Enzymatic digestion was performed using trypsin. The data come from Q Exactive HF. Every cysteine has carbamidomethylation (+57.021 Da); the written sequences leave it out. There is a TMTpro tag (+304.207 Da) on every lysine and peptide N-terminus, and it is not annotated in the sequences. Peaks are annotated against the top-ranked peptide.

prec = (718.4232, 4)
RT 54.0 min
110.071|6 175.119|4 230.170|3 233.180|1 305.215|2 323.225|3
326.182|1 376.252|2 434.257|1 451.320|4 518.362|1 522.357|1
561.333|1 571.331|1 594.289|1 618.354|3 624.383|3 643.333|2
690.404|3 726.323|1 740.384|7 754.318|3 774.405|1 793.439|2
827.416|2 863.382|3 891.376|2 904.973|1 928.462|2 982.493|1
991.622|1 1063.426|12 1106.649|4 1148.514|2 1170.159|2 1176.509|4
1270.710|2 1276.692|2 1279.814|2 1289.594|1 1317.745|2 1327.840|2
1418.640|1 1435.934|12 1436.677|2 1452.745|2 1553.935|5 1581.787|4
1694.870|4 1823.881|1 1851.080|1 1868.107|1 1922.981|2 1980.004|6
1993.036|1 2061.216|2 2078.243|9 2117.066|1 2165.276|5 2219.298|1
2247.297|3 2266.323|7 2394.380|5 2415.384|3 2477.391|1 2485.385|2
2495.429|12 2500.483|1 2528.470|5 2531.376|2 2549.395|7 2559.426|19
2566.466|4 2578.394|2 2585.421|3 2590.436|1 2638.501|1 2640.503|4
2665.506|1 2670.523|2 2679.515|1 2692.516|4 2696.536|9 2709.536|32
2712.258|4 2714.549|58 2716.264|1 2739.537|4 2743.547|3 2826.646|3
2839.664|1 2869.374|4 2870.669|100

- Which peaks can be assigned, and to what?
  2870.67: precursor, 2495.43: y21, 2078.24: y17, 2266.32: y19, 2165.28: y18, 1553.94: y12, 2528.47: b19, 2394.38: y20, 175.12: y1, 2415.38: b18, 2247.30: b16, 624.38: y6, 1317.75: b10, 376.25: b1, 305.22: cleaved tag, 793.44: b5, 1327.84: y10, 2061.22: y17-NH3, 2500.48: a19, 1851.08: y15-NH3, 2679.52: b21-NH3, 326.18: y3-NH3, 2219.30: a16, 1868.11: y15

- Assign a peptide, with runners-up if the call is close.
  ATQTSPLSARPEVATKPALPAR
P(correct): 99%
Looks chimeric with: ECCHGDLLECADDRAELAK [z=4] - 451.32: y1, 522.36: y2, 594.29: b2, 754.32: b3, 891.38: b4, 991.62: y6, 1063.43: b6, 1106.65: y7, 1176.51: b7, 1289.59: b8, 1418.64: b9, 1452.75: y10, 1581.79: y11, 1694.87: y12, 1922.98: y14, 1980.00: y15, 2117.07: y16